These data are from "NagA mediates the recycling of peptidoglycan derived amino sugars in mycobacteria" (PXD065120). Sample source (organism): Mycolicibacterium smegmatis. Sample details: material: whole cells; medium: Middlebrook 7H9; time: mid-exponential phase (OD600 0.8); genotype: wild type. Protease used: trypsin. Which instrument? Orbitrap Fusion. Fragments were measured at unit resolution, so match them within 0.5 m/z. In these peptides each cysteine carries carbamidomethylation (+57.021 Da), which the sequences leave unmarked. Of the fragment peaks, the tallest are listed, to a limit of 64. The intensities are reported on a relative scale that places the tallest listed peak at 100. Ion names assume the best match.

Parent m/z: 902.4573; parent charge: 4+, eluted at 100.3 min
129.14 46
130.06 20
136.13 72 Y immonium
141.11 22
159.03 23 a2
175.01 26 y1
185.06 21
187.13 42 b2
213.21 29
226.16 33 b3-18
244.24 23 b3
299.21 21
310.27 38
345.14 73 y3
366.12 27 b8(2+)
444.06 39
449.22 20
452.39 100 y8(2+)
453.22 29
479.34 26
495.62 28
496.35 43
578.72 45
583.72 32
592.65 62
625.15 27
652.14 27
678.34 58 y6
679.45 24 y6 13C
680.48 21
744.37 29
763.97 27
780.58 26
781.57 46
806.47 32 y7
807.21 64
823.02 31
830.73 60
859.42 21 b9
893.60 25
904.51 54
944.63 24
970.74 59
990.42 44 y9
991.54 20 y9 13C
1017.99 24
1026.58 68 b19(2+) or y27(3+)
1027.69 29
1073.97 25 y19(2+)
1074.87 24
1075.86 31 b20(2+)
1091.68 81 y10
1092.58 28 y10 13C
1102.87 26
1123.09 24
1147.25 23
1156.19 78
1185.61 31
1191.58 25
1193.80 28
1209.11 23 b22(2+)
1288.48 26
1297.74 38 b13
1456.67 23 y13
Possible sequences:
  GEGEGTAKEPDLIYIDLHLVHEVTSPQAFDGLR - 99%
Modifications: none
Formula: C160H248N42O53
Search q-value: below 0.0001
Protein: 3-isopropylmalate dehydratase large subunit (leuC, A0QUY9)
Protein positions: 27-59
Measured neutral mass: 3605.800 Da
Order taken from the database: G1-E2, E4-K8, P10-I13, I15-V20, H21-E22, A28-D30, G31-L32